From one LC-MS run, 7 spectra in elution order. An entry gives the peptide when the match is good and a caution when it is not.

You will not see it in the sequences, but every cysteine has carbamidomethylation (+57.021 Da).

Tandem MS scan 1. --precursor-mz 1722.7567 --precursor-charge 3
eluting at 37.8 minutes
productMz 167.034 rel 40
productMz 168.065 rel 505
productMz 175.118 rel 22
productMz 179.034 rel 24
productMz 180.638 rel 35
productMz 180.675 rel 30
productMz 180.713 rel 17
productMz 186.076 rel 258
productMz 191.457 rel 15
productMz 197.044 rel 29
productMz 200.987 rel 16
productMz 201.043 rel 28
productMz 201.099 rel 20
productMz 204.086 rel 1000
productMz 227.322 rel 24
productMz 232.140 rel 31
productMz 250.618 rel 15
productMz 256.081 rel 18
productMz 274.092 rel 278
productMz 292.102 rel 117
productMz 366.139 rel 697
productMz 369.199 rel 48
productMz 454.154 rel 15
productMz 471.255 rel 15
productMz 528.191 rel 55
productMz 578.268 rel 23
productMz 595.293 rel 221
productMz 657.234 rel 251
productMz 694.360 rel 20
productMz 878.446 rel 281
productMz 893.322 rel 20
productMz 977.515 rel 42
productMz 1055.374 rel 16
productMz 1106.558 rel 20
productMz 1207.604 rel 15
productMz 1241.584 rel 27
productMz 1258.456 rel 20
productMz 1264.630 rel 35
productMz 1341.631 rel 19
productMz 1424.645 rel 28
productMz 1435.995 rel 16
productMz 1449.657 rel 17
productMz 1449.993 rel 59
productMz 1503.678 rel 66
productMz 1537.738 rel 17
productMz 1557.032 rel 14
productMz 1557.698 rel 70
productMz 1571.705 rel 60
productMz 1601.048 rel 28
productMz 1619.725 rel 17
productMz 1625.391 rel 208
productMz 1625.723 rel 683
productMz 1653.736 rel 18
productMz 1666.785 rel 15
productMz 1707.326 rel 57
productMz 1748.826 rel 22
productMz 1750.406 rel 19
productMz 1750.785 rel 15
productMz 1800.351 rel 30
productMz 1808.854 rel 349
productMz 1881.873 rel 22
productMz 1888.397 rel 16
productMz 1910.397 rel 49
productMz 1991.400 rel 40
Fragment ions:
  175.118 y1 +R
  232.140 y2 +G
  369.199 y3 +H
  595.293 y5 +PE
  694.360 y6 +V
  878.446 y8 +PS
  977.515 y9 +V
  1106.558 y10 +E
  1207.604 y11 +T
  1264.630 y12 +G
  1424.645 y13 +C
  1537.738 y14 +L
  1666.785 y15 +E
  1881.873 y17 +SQ
  1241.584 y23++
  1341.631 y25++ +TV
  471.255 b5
  578.268 y5-NH3
  168.065 HexNAc-2H2O
  186.076 HexNAc-H2O
  204.086 HexNAc
  366.139 HexHexNAc
  528.191 Hex2HexNAc
  1435.995 Y5+++
  1707.326 Y0++
  1808.854 Y1++
  1910.397 Y2++
Putative IDs:
- SLGNVNFTVSAEALESQELCGTEVPSVPEHGR, glycosylated (about 1753 Da of glycan, composition uncertain) (90%)

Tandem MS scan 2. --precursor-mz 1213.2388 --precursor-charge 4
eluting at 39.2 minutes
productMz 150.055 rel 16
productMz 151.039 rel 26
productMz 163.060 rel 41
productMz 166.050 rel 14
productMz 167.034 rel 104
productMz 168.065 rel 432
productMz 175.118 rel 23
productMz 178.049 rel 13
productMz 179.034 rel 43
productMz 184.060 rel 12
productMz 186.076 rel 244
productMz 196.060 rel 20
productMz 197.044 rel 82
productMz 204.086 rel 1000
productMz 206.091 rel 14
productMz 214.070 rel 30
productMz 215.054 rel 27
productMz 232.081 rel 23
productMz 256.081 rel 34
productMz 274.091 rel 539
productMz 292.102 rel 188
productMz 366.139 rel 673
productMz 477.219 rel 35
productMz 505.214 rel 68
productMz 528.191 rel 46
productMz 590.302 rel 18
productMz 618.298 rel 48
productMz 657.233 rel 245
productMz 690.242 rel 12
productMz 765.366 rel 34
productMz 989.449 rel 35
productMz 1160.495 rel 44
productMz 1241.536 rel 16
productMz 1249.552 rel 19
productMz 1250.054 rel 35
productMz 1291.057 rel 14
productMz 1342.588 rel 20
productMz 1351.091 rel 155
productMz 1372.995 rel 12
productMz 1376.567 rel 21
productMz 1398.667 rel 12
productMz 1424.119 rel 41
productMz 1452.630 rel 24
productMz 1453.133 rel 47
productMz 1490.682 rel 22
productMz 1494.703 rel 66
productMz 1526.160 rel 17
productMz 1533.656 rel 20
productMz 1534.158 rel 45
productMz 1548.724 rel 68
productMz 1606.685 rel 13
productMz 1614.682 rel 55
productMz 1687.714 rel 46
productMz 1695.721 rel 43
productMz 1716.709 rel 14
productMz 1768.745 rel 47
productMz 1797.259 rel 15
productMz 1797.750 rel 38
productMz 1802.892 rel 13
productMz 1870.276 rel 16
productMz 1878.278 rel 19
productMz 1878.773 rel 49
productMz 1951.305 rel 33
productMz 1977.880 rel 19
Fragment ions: no assignments
Putative IDs: none found

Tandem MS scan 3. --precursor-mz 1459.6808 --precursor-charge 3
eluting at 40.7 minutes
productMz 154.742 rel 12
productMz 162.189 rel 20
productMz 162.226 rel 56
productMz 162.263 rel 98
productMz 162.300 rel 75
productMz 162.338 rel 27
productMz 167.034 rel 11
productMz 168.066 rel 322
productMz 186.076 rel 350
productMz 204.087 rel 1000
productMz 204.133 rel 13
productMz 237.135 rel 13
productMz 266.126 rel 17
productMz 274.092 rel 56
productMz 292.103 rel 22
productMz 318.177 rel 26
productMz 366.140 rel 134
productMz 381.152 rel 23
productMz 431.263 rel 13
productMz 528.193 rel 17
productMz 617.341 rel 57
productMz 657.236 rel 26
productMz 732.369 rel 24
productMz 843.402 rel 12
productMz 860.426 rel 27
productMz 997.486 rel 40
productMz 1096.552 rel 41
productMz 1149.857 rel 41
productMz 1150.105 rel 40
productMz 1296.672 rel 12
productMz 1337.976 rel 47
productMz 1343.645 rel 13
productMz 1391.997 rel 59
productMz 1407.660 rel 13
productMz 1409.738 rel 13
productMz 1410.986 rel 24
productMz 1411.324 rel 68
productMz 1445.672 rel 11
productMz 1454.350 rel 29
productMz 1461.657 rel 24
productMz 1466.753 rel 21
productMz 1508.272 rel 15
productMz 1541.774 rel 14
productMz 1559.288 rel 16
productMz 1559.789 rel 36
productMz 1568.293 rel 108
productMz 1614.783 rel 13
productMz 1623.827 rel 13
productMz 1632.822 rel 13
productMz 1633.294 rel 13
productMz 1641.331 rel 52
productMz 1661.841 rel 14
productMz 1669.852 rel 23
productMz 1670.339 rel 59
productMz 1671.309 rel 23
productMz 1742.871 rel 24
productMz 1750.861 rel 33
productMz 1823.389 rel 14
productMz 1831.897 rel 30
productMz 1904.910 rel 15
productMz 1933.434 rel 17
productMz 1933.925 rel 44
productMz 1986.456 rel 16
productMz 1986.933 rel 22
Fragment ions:
  204.133 y2 +GK
  318.177 y3 +N
  431.263 y4 +L
  617.341 y5 +W
  732.369 y6 +D
  860.426 y7 +Q
  997.486 y8 +H
  1096.552 y9 +V
  1296.672 y11 +TV
  843.402 y7-NH3
  1407.660 b12-NH3
  168.066 HexNAc-2H2O
  186.076 HexNAc-H2O
  204.087 HexNAc
  366.140 HexHexNAc
  528.193 Hex2HexNAc
  1466.753 Y0++
  1568.293 Y1++
  1641.331 Y1+Fuc++
  1742.871 Y2+Fuc++
  1750.861 Y3++
  1831.897 Y4++
  237.135 internal VH
  266.126 internal HQ
  381.152 internal HQD
Putative IDs:
- EEQFNSTFRVVSVLTVVHQDWLNGK carrying about 1445 Da of N-glycan of unsettled composition (90%)

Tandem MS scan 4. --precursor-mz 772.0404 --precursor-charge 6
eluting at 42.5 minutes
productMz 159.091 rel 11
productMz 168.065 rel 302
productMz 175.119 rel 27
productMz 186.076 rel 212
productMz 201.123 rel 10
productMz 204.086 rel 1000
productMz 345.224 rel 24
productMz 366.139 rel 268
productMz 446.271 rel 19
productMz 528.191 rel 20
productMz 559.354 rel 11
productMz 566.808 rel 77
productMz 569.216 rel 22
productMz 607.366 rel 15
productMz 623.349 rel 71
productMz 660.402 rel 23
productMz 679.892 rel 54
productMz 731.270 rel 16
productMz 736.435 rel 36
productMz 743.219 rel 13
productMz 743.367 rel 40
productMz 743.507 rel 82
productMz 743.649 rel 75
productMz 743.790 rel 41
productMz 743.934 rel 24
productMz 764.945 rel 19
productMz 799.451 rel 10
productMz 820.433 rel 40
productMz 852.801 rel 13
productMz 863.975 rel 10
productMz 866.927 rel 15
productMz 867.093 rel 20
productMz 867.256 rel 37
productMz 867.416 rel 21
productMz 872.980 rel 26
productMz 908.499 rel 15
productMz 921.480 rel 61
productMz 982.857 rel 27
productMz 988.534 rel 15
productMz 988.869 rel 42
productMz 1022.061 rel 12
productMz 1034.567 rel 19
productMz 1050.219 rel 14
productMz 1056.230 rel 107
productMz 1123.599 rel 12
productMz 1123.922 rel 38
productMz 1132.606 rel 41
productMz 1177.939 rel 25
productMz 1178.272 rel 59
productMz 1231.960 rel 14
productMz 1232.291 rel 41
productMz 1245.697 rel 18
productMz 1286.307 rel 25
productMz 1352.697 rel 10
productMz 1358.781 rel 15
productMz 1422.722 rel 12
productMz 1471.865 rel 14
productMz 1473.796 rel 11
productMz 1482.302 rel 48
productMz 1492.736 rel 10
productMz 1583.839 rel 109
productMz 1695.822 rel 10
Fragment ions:
  175.119 y1 +R
  345.224 y3 +GL
  446.271 y4 +T
  559.354 y5 +L
  660.402 y6 +T
  820.433 y7 +C
  921.480 y8 +T
  1034.567 y9 +L
  1492.736 y14
  201.123 b2 +LS
  607.366 b5 +LHR
  1132.606 b10
  566.808 b10++
  1245.697 b11 +L
  623.349 b11++
  1358.781 b12 +L
  679.892 b12++
  1471.865 b13 +L
  736.435 b13++
  764.945 b14++ +G
  872.980 b16++ +SE
  908.499 b17++ +A
  1022.061 b19++ +NL
  799.451 b15-H2O++
  863.975 b16-H2O++
  168.065 HexNAc-2H2O
  186.076 HexNAc-H2O
  204.086 HexNAc
  366.139 HexHexNAc
  528.191 Hex2HexNAc
  988.534 Y0+++
  1056.230 Y1+++
  1123.922 Y2+++
  1177.939 Y3+++
  1231.960 Y4+++
  1482.302 Y0++
  1583.839 Y1++
  988.869 Y0+++ M+1
  1178.272 Y3+++ M+1
  1232.291 Y4+++ M+1
Putative IDs:
- LSLHRPALEDLLLGSEAN(+1663.61)LTCTLTGLR (90%)

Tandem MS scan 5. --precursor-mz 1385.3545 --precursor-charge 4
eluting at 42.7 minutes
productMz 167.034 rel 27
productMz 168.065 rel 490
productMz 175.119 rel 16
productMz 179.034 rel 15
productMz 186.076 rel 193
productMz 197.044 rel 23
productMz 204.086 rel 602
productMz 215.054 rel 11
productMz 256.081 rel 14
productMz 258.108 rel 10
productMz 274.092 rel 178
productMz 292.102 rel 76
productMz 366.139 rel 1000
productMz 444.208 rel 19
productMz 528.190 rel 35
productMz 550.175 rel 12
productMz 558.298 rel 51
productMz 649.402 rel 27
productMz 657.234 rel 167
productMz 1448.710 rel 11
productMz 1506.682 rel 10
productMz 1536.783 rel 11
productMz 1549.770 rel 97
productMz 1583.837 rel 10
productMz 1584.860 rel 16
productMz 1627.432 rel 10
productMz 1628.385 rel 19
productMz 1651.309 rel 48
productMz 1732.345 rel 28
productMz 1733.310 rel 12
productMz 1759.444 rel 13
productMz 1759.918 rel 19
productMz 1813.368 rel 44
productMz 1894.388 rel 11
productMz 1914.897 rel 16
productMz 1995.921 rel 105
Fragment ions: no assignments
Putative IDs: no reliable match

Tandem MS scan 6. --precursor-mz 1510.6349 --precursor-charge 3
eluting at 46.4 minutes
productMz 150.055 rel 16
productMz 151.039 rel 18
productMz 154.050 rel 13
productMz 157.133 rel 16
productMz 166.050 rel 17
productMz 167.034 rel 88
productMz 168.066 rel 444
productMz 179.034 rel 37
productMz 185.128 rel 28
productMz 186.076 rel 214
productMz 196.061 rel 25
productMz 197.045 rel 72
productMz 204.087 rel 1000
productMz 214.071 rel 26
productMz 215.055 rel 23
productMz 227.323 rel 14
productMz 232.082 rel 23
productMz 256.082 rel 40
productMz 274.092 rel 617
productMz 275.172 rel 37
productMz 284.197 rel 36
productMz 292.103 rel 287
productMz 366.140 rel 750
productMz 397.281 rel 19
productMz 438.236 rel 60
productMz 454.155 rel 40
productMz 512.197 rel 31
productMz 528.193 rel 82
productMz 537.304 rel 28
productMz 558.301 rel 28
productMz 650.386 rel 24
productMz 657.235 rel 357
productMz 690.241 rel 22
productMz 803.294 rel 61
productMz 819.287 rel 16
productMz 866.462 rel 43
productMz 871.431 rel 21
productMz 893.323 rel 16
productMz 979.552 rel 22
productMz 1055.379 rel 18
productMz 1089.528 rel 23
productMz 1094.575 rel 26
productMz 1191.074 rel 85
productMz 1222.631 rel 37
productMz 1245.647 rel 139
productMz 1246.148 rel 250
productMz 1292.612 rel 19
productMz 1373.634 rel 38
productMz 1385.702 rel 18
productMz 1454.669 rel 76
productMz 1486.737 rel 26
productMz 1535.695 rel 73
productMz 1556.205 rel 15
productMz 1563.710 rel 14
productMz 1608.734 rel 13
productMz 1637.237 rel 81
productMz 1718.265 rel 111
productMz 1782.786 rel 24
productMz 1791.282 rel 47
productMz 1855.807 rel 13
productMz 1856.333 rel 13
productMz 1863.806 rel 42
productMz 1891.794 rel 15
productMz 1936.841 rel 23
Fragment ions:
  275.172 y3 +GAK
  438.236 y4 +Y
  537.304 y5 +V
  650.386 y6 +L
  866.462 y8 +SE
  979.552 y9 +I
  1094.575 y10 +D
  1222.631 y11 +Q
  1385.702 y12 +Y
  1486.737 y13 +T
  168.066 HexNAc-2H2O
  186.076 HexNAc-H2O
  204.087 HexNAc
  274.092 NeuAc-H2O
  292.103 NeuAc
  366.140 HexHexNAc
  512.197 HexHexNAcFuc
  528.193 Hex2HexNAc
  657.235 HexHexNAcNeuAc
  1089.528 Y0++
  1191.074 Y1++
  1292.612 Y2++
  1373.634 Y3++
  1454.669 Y4++
  1535.695 Y5++
Putative IDs:
- SLTFN(+2350.83)ETYQDISELVYGAK picked at isotope +1 (90%)

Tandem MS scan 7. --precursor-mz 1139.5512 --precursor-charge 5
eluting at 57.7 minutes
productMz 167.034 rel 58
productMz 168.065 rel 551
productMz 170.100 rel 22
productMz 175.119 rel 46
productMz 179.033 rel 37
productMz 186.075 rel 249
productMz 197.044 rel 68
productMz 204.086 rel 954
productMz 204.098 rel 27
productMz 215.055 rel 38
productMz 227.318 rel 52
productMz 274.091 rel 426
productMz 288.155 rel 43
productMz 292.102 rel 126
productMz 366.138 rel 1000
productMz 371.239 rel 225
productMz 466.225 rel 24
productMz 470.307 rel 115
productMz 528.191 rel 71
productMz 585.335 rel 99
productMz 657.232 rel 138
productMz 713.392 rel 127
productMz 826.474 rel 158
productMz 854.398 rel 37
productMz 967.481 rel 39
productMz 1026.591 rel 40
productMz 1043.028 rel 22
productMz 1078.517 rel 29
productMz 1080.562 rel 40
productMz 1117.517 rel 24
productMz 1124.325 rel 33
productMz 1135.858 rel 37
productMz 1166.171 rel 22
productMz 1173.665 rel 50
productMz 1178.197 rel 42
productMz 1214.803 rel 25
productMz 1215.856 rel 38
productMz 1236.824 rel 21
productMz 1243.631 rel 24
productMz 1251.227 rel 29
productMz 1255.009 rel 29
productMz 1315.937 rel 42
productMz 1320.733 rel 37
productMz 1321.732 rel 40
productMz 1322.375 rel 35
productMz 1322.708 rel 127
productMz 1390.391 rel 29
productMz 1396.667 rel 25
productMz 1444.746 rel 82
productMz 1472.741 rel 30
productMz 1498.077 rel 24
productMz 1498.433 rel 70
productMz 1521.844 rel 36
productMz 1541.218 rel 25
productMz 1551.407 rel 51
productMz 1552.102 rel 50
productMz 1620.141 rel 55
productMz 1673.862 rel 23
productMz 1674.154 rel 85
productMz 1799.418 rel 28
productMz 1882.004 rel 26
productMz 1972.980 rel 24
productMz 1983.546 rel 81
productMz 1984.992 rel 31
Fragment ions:
  175.119 y1 +R
  371.239 y3 +PV
  470.307 y4 +V
  585.335 y5 +D
  713.392 y6 +Q
  826.474 y7 +L
  1026.591 y9 +TV
  1173.665 y10 +F
  1320.733 y11 +F
  854.398 b8
  967.481 b9 +L
  1080.562 b10 +I
  1243.631 b11 +Y
  168.065 HexNAc-2H2O
  186.075 HexNAc-H2O
  204.086 HexNAc
  366.138 HexHexNAc
  528.191 Hex2HexNAc
  1322.375 Y1+++
  1498.077 Y4+++
  1552.102 Y5+++
  1321.732 y11 M+1
  1322.708 Y1+++ M+1
Putative IDs:
- TEVSSNHVLIYLDKVSNQTLSLFFTVLQDVPVR with an N-glycan of about 1931 Da, composition not settled, taking the precursor as the M+1 isotope peak (90%)

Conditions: The sample: material: plasma. The proteins were cleaved with trypsin. The fragmentation method was HCD.